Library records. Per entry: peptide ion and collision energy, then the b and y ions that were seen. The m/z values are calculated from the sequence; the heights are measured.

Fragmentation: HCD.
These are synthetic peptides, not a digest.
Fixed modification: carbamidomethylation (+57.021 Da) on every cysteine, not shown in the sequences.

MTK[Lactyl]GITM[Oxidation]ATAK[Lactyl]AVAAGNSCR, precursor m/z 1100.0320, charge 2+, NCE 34
1) 175.119 Th / 79 (y1)
2) 433.212 Th / 25 (b3)
3) 490.233 Th / 100 (b4)
4) 603.317 Th / 43 (b5)

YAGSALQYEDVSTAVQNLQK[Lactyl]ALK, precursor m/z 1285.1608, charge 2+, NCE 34
1) 147.113 Th / 21 (y1)
2) 235.108 Th / 26 (b2)
3) 260.197 Th / 12 (y2)
4) 292.129 Th / 26 (b3)
5) 331.234 Th / 25 (y3)
6) 450.198 Th / 23 (b5)
7) 531.350 Th / 57 (y4)
8) 563.282 Th / 19 (b6)
9) 659.409 Th / 23 (y5)
10) 691.341 Th / 21 (b7)
11) 772.493 Th / 31 (y6)
12) 886.536 Th / 49 (y7)
13) 1014.594 Th / 38 (y8)
14) 1113.663 Th / 32 (y9)
15) 1184.700 Th / 24 (y10)
16) 1284.574 Th / 100 (b12)
17) 1285.747 Th / 25 (y11)
18) 1372.779 Th / 64 (y12)
19) 1471.848 Th / 13 (y13)
20) 1586.875 Th / 19 (y14)
21) 1715.917 Th / 22 (y15)
22) 1878.981 Th / 16 (y16)

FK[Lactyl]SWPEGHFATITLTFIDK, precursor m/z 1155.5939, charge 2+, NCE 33
1) 147.113 Th / 23 (y1)
2) 262.140 Th / 69 (y2)
3) 348.192 Th / 100 (b2)
4) 375.224 Th / 25 (y3)
5) 435.224 Th / 97 (b3)
6) 522.292 Th / 20 (y4)
7) 623.340 Th / 22 (y5)
8) 837.472 Th / 23 (y7)
9) 845.446 Th / 19 (y15²⁺)
10) 938.486 Th / 8 (y16²⁺)
11) 1051.603 Th / 12 (y9)
12) 1122.641 Th / 15 (y10)
13) 1188.547 Th / 13 (b9)
14) 1269.709 Th / 13 (y11)
15) 1360.632 Th / 11 (b11)
16) 1463.789 Th / 11 (y13)
17) 1592.832 Th / 9 (y14)
18) 1689.885 Th / 38 (y15)

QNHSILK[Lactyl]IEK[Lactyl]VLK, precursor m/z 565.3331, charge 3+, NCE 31
1) 147.113 Th / 100 (y1)
2) 243.109 Th / 1 (b2)
3) 260.197 Th / 77 (y2)
4) 347.188 Th / 4 (b6²⁺)
5) 359.265 Th / 59 (y3)
6) 380.168 Th / 8 (b3)
7) 401.258 Th / 8 (y6²⁺)
8) 501.316 Th / 8 (y7²⁺)
9) 557.858 Th / 1 (y8²⁺)
10) 559.381 Th / 69 (y4)
11) 568.309 Th / 2 (b9²⁺)
12) 580.284 Th / 10 (b5)
13) 668.367 Th / 2 (b10²⁺)
14) 688.424 Th / 19 (y5)
15) 693.368 Th / 27 (b6)
16) 774.443 Th / 1 (b12²⁺)
17) 783.467 Th / 1 (y12²⁺)
18) 801.508 Th / 44 (y6)
19) 893.484 Th / 4 (b7)
20) 1001.624 Th / 11 (y7)
21) 1006.568 Th / 3 (b8)

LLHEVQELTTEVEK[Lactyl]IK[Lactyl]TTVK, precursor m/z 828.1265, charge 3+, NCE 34
1) 147.113 Th / 47 (y1)
2) 227.175 Th / 6 (b2)
3) 246.181 Th / 18 (y2)
4) 347.229 Th / 45 (y3)
5) 364.234 Th / 20 (b3)
6) 448.277 Th / 77 (y4)
7) 481.769 Th / 13 (b8²⁺)
8) 493.277 Th / 28 (b4)
9) 532.293 Th / 13 (b9²⁺)
10) 592.345 Th / 30 (b5)
11) 647.338 Th / 8 (b11²⁺)
12) 648.393 Th / 100 (y5)
13) 720.404 Th / 28 (b6)
14) 761.477 Th / 88 (y6)
15) 849.446 Th / 77 (b7)
16) 961.593 Th / 51 (y7)
17) 962.531 Th / 37 (b8)
18) 1063.578 Th / 21 (b9)
19) 1090.635 Th / 85 (y8)
20) 1128.602 Th / 14 (y18²⁺)
21) 1189.704 Th / 34 (y9)
22) 1293.668 Th / 17 (b11)
23) 1318.746 Th / 11 (y10)
24) 1392.737 Th / 11 (b12)
25) 1419.794 Th / 10 (y11)
26) 1521.780 Th / 18 (b13)
27) 1721.896 Th / 7 (b14)

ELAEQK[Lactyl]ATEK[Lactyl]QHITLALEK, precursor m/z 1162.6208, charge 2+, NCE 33
1) 147.113 Th / 37 (y1)
2) 243.134 Th / 66 (b2)
3) 276.155 Th / 48 (y2)
4) 314.171 Th / 45 (b3)
5) 389.239 Th / 50 (y3)
6) 443.214 Th / 22 (b4)
7) 460.277 Th / 73 (y4)
8) 571.272 Th / 12 (b5)
9) 573.361 Th / 25 (y5)
10) 674.408 Th / 76 (y6)
11) 771.388 Th / 30 (b6)
12) 787.492 Th / 35 (y7)
13) 842.425 Th / 15 (b7)
14) 924.551 Th / 35 (y8)
15) 932.986 Th / 16 (b15²⁺)
16) 1006.039 Th / 12 (y16²⁺)
17) 1041.557 Th / 13 (y17²⁺)
18) 1052.610 Th / 31 (y9)
19) 1252.726 Th / 41 (y10)
20) 1381.769 Th / 37 (y11)
21) 1482.816 Th / 87 (y12)
22) 1537.749 Th / 16 (b12)
23) 1553.853 Th / 100 (y13)
24) 1753.969 Th / 23 (y14)
25) 1864.965 Th / 13 (b15)

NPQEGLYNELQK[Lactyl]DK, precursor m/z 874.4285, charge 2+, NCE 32
1) 147.113 Th / 42 (y1)
2) 212.103 Th / 38 (b2)
3) 262.140 Th / 52 (y2)
4) 340.162 Th / 96 (b3)
5) 462.256 Th / 87 (y3)
6) 469.204 Th / 37 (b4)
7) 473.746 Th / 1 (y7²⁺)
8) 526.226 Th / 11 (b5)
9) 555.277 Th / 4 (y8²⁺)
10) 590.314 Th / 70 (y4)
11) 639.310 Th / 22 (b6)
12) 640.330 Th / 17 (y10²⁺)
13) 703.398 Th / 40 (y5)
14) 768.881 Th / 3 (y12²⁺)
15) 801.376 Th / 10 (b13²⁺)
16) 817.407 Th / 100 (y13²⁺)
17) 832.441 Th / 59 (y6)
18) 946.484 Th / 62 (y7)
19) 1045.458 Th / 6 (b9)
20) 1109.547 Th / 70 (y8)
21) 1222.631 Th / 17 (y9)
22) 1279.653 Th / 79 (y10)
23) 1408.695 Th / 50 (y11)
24) 1601.744 Th / 2 (b13)

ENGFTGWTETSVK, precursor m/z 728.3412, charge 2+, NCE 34
1) 147.113 Th / 31 (y1)
2) 244.093 Th / 27 (b2)
3) 246.181 Th / 16 (y2)
4) 301.114 Th / 17 (b3)
5) 333.213 Th / 21 (y3)
6) 434.261 Th / 35 (y4)
7) 563.304 Th / 19 (y5)
8) 664.351 Th / 57 (y6)
9) 792.331 Th / 7 (b7)
10) 850.430 Th / 29 (y7)
11) 907.452 Th / 100 (y8)
12) 1008.500 Th / 86 (y9)
13) 1155.568 Th / 14 (y10)
14) 1212.589 Th / 24 (y11)

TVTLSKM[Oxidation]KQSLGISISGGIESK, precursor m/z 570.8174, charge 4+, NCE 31
1) 147.113 Th / 48 (y1)
2) 182.097 Th / 1 (y3²⁺)
3) 201.123 Th / 7 (b2)
4) 238.639 Th / 1 (y4²⁺)
5) 295.661 Th / 1 (y6²⁺)
6) 302.171 Th / 9 (b3)
7) 345.195 Th / 5 (b9³⁺)
8) 363.187 Th / 23 (y3)
9) 374.206 Th / 1 (b10³⁺)
10) 439.235 Th / 2 (y9²⁺)
11) 476.271 Th / 8 (y4)
12) 495.777 Th / 90 (y10²⁺)
13) 533.293 Th / 11 (y5)
14) 560.805 Th / 2 (b10²⁺)
15) 564.318 Th / 1 (b16³⁺)
16) 580.830 Th / 2 (y12²⁺)
17) 590.314 Th / 100 (y6)
18) 617.347 Th / 10 (b11²⁺)
19) 777.417 Th / 1 (b7)
20) 802.458 Th / 3 (b15²⁺)
21) 990.547 Th / 9 (y10)
22) 1120.603 Th / 1 (b10)

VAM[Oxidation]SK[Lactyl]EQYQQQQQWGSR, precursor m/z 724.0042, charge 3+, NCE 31
1) 160.090 Th / 8 (y3²⁺)
2) 171.113 Th / 35 (b2)
3) 175.119 Th / 98 (y1)
4) 262.151 Th / 43 (y2)
5) 318.148 Th / 39 (b3)
6) 319.172 Th / 94 (y3)
7) 367.673 Th / 16 (b6²⁺)
8) 381.188 Th / 7 (y6²⁺)
9) 405.180 Th / 12 (b4)
10) 431.702 Th / 35 (b7²⁺)
11) 505.252 Th / 74 (y4)
12) 513.234 Th / 36 (b8²⁺)
13) 573.276 Th / 10 (y9²⁺)
14) 577.263 Th / 2 (b9²⁺)
15) 605.296 Th / 44 (b5)
16) 633.310 Th / 60 (y5)
17) 641.293 Th / 31 (b10²⁺)
18) 654.808 Th / 3 (y10²⁺)
19) 705.322 Th / 16 (b11²⁺)
20) 734.339 Th / 28 (b6)
21) 761.369 Th / 100 (y6)
22) 862.398 Th / 61 (b7)
23) 883.416 Th / 1 (y13²⁺)
24) 889.427 Th / 70 (y7)
25) 1000.450 Th / 36 (y15²⁺)
26) 1017.486 Th / 81 (y8)
27) 1025.461 Th / 3 (b8)
28) 1145.545 Th / 33 (y9)
29) 1153.519 Th / 20 (b9)
30) 1308.608 Th / 28 (y10)
31) 1436.667 Th / 4 (y11)

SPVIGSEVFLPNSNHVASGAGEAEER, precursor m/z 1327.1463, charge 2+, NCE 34
1) 175.119 Th / 12 (y1)
2) 185.092 Th / 13 (b2)
3) 284.160 Th / 53 (b3)
4) 304.162 Th / 13 (y2)
5) 397.245 Th / 17 (b4)
6) 454.266 Th / 9 (b5)
7) 504.241 Th / 11 (y4)
8) 670.341 Th / 22 (b7)
9) 690.305 Th / 10 (y6)
10) 769.409 Th / 22 (b8)
11) 905.396 Th / 23 (y9)
12) 916.477 Th / 15 (b9)
13) 976.433 Th / 37 (y10)
14) 1075.501 Th / 22 (y11)
15) 1212.560 Th / 15 (y12)
16) 1327.689 Th / 38 (b13)
17) 1624.731 Th / 100 (y16)
18) 1737.815 Th / 15 (y17)

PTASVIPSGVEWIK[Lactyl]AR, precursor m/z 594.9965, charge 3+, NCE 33
1) 175.119 Th / 28 (y1)
2) 199.108 Th / 19 (b2)
3) 246.156 Th / 25 (y2)
4) 270.145 Th / 19 (b3)
5) 280.182 Th / 6 (y4²⁺)
6) 357.177 Th / 18 (b4)
7) 373.221 Th / 3 (y5²⁺)
8) 446.272 Th / 78 (y3)
9) 456.245 Th / 50 (b5)
10) 559.356 Th / 82 (y4)
11) 569.329 Th / 47 (b6)
12) 607.830 Th / 13 (y10²⁺)
13) 664.372 Th / 11 (y11²⁺)
14) 745.436 Th / 100 (y5)
15) 810.436 Th / 17 (b9)
16) 874.478 Th / 81 (y6)
17) 909.504 Th / 4 (b10)
18) 973.547 Th / 6 (y7)
19) 1030.568 Th / 16 (y8)
20) 1038.547 Th / 10 (b11)
21) 1117.600 Th / 23 (y9)
22) 1214.653 Th / 13 (y10)